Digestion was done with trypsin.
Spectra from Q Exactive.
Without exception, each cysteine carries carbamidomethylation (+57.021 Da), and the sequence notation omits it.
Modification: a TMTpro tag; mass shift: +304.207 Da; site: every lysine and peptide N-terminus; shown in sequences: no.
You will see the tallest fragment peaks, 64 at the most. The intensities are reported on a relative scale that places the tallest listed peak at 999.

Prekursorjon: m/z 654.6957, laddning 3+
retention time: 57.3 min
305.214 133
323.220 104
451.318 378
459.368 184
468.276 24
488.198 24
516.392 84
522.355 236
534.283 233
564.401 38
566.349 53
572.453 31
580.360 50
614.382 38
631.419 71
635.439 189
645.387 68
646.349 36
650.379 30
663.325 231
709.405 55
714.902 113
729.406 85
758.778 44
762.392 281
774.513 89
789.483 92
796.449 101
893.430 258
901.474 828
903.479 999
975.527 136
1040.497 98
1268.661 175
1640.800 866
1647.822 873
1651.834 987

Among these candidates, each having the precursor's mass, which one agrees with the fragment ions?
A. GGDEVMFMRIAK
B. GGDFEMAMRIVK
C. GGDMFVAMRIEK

GGDEVMFMRIAK, labeled A.

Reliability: 0.99
What each peak is: whole tag = 305.21, y_1 = 451.32, y_2 = 522.36, b_3 = 534.28, y_3 = 635.44, y_8^2 = 650.38, b_4 = 663.33, y_9^2 = 714.90, b_5 = 762.39, y_4-17 = 774.51, b_6 = 893.43, b_7 = 1040.50